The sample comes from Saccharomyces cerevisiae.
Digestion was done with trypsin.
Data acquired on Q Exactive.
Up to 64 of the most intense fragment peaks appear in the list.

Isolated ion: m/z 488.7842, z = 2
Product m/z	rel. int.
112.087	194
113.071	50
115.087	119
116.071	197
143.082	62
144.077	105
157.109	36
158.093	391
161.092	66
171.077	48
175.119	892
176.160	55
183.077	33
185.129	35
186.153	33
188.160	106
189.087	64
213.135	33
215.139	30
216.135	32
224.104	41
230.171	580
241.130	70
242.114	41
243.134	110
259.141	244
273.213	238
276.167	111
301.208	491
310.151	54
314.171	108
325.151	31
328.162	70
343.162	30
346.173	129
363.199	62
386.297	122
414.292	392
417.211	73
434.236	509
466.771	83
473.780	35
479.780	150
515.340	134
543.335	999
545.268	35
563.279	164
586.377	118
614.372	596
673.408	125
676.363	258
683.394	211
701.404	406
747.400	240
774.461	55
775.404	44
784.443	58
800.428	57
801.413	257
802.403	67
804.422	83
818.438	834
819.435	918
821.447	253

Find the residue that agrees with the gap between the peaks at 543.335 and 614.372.
The interval measures 71.037 and matches alanine (A), residue mass 71.037.

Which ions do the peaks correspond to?
y1 +R = 175.119, y2 +T = 276.167, y3 +S = 363.199, y4 +A = 434.236, y5 +E = 563.279, y6 +I = 676.363, b1 +(tmt)-A = 301.208, b2 +I = 414.292, b3 +E = 543.335, b4 +A = 614.372, b5 +S = 701.404, y1-18 = 157.109, y1-17 = 158.093, y2-17 = 259.141, y3-17 = 346.173, y4-17 = 417.211, y5-18 = 545.268, b5-18 = 683.394, b6-18 = 784.443, a1 = 273.213, a2 = 386.297, a3 = 515.340, a4 = 586.377, a5 = 673.408, prec-18^2+ = 479.780, internal ST-28 = 161.092, internal ST-18 = 171.077, internal ST = 189.087, internal IE-28 = 215.139, internal IE = 243.134, internal IEA = 314.171, Imm-R-17 = 112.087, tag ion = 230.171

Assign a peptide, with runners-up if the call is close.
1) (tmt)-AIEASTR [secure, 99%]

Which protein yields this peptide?
Alcohol dehydrogenase 5 (ADH5, P38113), residues 255 to 261; the same sequence is also encoded elsewhere (other genes: 2).